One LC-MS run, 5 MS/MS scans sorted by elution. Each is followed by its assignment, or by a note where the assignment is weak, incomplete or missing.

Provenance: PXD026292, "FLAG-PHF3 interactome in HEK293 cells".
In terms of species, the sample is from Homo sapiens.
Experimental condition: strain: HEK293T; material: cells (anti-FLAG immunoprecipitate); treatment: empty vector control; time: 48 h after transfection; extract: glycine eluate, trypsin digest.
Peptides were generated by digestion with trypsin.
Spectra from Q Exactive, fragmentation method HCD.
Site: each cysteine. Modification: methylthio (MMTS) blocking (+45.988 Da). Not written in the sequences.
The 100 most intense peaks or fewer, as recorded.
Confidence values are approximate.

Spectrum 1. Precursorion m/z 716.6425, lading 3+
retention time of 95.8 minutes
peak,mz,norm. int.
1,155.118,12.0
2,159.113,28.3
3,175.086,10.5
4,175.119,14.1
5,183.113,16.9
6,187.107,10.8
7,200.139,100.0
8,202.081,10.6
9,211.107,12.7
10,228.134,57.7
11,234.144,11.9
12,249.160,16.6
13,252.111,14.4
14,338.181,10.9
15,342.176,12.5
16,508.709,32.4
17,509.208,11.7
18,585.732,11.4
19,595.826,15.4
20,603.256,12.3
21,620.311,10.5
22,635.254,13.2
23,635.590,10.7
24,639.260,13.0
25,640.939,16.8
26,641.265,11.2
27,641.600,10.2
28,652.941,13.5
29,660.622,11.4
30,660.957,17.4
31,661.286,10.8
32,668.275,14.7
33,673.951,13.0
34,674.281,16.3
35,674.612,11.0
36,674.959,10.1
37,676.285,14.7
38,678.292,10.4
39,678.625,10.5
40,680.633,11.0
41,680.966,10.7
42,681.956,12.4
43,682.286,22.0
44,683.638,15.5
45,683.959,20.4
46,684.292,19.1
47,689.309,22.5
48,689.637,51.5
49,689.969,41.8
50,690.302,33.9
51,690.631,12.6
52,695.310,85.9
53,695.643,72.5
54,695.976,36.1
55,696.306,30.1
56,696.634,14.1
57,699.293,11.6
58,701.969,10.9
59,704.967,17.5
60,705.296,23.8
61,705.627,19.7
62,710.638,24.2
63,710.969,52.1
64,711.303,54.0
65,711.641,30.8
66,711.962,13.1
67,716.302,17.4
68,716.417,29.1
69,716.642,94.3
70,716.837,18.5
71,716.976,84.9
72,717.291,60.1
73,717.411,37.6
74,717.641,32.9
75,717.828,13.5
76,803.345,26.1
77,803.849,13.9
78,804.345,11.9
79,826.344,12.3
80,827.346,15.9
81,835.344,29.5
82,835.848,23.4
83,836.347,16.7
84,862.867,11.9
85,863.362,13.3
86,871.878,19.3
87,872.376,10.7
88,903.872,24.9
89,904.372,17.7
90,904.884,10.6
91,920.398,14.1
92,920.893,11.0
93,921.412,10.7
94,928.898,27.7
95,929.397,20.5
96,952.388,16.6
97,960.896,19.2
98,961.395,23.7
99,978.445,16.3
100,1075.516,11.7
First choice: no confident match
Observed mass: 2146.906 Da

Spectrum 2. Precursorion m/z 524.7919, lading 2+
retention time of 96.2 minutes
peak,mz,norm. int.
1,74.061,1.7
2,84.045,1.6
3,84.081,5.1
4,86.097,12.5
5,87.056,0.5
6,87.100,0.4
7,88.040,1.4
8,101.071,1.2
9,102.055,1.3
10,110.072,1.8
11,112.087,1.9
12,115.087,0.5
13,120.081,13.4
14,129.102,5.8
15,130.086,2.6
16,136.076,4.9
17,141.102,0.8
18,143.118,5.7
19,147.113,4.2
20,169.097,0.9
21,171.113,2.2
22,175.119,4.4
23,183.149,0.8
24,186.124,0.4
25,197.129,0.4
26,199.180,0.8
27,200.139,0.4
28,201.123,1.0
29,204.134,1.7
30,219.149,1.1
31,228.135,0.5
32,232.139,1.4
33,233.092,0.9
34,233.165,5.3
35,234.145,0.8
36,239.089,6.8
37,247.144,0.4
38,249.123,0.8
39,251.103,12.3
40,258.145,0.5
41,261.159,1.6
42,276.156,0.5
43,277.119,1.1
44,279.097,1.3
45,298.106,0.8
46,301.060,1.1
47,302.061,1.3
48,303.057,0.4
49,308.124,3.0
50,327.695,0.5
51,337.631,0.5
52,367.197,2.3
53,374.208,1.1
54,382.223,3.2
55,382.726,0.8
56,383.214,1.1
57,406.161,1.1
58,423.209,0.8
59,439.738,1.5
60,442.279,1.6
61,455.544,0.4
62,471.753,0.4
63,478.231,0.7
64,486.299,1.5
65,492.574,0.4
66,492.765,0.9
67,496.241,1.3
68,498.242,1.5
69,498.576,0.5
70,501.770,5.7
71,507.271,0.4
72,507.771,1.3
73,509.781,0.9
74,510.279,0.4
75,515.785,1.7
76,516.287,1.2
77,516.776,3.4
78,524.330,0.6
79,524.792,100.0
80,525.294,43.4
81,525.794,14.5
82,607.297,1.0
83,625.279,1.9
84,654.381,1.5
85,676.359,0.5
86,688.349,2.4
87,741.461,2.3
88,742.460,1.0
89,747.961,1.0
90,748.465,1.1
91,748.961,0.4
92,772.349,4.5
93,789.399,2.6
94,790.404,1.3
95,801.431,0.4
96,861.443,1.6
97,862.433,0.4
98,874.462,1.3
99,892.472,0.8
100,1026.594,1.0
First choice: unknown
Observed mass: 1047.569 Da

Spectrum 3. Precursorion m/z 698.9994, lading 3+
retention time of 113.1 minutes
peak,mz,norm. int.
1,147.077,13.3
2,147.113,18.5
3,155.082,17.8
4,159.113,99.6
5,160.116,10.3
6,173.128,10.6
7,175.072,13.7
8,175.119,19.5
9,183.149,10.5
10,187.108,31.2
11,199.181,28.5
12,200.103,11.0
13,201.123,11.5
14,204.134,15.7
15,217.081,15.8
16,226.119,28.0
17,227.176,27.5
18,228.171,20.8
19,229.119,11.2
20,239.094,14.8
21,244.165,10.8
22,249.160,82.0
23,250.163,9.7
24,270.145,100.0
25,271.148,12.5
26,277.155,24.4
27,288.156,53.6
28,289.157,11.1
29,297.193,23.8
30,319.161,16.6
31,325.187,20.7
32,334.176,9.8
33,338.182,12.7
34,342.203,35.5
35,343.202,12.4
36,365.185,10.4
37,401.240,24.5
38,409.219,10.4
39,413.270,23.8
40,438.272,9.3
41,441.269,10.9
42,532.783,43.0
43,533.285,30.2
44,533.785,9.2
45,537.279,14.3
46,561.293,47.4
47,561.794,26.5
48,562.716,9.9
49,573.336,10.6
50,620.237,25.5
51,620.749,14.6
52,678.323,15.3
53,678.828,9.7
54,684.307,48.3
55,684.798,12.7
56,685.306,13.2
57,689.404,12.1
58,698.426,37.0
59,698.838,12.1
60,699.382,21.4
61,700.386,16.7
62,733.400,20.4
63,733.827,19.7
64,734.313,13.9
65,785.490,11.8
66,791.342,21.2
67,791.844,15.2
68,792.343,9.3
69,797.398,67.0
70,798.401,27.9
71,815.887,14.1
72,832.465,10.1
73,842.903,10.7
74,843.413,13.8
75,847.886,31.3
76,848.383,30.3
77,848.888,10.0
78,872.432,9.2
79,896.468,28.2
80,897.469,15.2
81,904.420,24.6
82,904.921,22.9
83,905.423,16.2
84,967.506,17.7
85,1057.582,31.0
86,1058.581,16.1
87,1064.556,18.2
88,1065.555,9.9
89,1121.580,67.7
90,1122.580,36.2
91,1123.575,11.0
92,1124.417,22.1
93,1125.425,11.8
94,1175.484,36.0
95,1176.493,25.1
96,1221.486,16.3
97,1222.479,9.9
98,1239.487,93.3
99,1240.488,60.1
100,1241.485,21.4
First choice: SSILLDVKPW[+15.9949]DDETDM[+15.9949]AK 70%
Observed mass: 2093.976 Da
Peak labels:
mz,ion
147.077,a2
147.113,y1
175.072,b2
201.123,y2-NH3
270.145,b3-H2O
271.148,b3-H2O iso1
288.156,b3
289.157,b3 iso1
342.203,internal LLD
365.185,y3
401.240,b4
441.269,internal LLDV
562.716,y9-H2O^2
733.827,y12^2
791.342,y13^2
791.844,y13^2 iso1
792.343,y13^2 iso2
815.887,y14-CH4SO^2
847.886,y14^2
848.383,y14^2 iso1
848.888,y14^2 iso2
872.432,y15-CH4SO^2
904.420,y15^2
904.921,y15^2 iso1
905.423,y15^2 iso2
1124.417,y9-H2O
1125.425,y9-H2O iso1
1175.484,y10-CH4SO
1176.493,y10-CH4SO iso1
1221.486,y10-H2O
1222.479,y10-H2O iso1
1239.487,y10
1240.488,y10 iso1
1241.485,y10 iso2

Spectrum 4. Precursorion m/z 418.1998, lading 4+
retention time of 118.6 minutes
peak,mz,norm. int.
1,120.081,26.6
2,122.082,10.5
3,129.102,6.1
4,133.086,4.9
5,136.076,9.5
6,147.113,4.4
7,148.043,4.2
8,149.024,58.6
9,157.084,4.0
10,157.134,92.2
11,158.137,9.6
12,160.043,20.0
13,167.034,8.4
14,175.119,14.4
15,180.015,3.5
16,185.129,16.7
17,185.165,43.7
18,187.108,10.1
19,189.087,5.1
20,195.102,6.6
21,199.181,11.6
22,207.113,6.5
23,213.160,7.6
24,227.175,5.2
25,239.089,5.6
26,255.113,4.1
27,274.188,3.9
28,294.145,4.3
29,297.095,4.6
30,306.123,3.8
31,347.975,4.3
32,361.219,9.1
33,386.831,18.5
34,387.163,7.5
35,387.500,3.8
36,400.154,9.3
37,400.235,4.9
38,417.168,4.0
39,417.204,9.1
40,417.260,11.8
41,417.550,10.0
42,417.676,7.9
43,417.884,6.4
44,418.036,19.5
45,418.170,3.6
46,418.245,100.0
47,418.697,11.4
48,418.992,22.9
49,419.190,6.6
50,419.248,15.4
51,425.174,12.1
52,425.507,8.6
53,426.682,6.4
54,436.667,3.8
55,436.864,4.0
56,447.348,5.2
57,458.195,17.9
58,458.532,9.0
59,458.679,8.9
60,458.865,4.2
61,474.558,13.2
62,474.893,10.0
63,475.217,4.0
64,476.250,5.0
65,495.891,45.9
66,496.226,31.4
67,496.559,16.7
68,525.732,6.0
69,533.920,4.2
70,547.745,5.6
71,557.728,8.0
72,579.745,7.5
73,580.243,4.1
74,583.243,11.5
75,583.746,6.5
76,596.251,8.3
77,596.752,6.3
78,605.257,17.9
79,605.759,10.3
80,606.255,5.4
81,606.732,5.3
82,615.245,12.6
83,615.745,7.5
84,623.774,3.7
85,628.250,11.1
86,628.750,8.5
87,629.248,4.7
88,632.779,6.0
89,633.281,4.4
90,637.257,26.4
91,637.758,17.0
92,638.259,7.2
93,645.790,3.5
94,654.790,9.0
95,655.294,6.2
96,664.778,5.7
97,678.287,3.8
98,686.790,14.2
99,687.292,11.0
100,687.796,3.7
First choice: AILVDLEPGTM[+15.9949]DSVR + a calcium ion in place of two protons (+37.947 Da) (site open) 75%; else AILVDLEP[+15.9949]GTMDSVR and a calcium ion in place of two protons (+37.947 Da), position not fixed by the fragments 15%
Observed mass: 1668.770 Da
Peak labels (first sequence):
mz,ion
157.134,a2
158.137,a2 iso1
175.119,y1
185.129,b2
274.188,y2
361.219,y3
426.682,y8-CH4SO^2
458.679,y8^2
547.745,y10-CH4SO^2
579.745,y10^2
580.243,y10^2 iso1
605.257,y11-CH4SO^2
605.759,y11-CH4SO^2 iso1
606.255,y11-CH4SO^2 iso2
628.250,y11-H2O^2
628.750,y11-H2O^2 iso1
629.248,y11-H2O^2 iso2
637.257,y11^2
637.758,y11^2 iso1
638.259,y11^2 iso2
654.790,y12-CH4SO^2
655.294,y12-CH4SO^2 iso1
678.287,y12-NH3^2
686.790,y12^2
687.292,y12^2 iso1
687.796,y12^2 iso2

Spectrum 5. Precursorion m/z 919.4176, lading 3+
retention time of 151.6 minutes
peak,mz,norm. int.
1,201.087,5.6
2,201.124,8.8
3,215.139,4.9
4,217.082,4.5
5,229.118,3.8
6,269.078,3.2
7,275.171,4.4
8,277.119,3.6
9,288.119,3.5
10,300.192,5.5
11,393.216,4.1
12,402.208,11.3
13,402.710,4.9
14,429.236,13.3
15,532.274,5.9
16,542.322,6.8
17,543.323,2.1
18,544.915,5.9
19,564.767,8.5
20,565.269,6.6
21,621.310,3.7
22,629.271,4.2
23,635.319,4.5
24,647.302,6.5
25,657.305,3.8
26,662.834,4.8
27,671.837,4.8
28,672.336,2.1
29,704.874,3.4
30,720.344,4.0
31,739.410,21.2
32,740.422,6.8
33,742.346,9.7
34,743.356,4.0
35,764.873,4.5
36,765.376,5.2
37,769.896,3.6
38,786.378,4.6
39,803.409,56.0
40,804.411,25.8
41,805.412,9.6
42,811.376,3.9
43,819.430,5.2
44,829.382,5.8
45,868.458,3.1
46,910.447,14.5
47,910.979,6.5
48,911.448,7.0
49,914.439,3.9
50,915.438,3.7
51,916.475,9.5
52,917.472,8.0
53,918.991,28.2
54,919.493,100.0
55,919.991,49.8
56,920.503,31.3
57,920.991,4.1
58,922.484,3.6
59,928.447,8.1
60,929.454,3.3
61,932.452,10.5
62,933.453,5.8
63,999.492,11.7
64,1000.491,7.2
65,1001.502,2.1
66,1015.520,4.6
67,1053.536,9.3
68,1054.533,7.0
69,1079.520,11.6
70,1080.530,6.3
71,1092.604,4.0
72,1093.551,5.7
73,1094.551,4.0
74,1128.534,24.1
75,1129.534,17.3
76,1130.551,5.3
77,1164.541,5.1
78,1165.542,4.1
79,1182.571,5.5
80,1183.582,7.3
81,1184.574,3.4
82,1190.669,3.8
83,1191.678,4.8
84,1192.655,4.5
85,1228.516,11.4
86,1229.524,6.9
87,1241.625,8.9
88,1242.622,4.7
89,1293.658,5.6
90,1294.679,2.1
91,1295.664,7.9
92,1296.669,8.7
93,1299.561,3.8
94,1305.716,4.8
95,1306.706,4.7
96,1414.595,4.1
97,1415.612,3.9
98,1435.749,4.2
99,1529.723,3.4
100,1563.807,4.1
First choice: AYHEQLSVAEITN[+0.9840]ACFEPANQM[+15.9949]VK 99%
Theoretical neutral mass: 2755.2292 Da
Observed mass: 2755.231 Da
Order not shown by the fragments: A1-Q5, P18-A19, N20-Q21, M22-K24
Peak labels:
mz,ion
201.087,internal AE
201.124,internal LS
215.139,internal IT
217.082,internal TN[+0.9840]
277.119,internal FE
288.119,internal TN[+0.9840]A
300.192,internal LSV
393.216,y3
402.208,y7^2
402.710,y7^2 iso1
564.767,b10^2
565.269,b10^2 iso1
621.310,b11^2
629.271,b5
635.319,y5
657.305,internal PANQM[+15.9949]V
662.834,b12-H2O^2
671.837,b12^2
672.336,b12^2 iso1
720.344,b13-H2O^2
739.410,y7-CH4SO
742.346,b6
764.873,b14^2
765.376,b14^2 iso1
786.378,y7-NH3
803.409,y7
804.411,y7 iso1
805.412,y7 iso2
811.376,b7-H2O
829.382,b7
868.458,y8-CH4SO
910.447,b8-H2O
911.448,b8-H2O iso1
914.439,y8-H2O
915.438,y8-H2O iso1
928.447,b8
929.454,b8 iso1
932.452,y8
933.453,y8 iso1
999.492,b9
1000.491,b9 iso1
1001.502,b9 iso2
1015.520,y9-CH4SO
1079.520,y9
1080.530,y9 iso1
1128.534,b10
1129.534,b10 iso1
1228.516,y10
1229.524,y10 iso1
1241.625,b11
1242.622,b11 iso1
1299.561,y11
1414.595,y12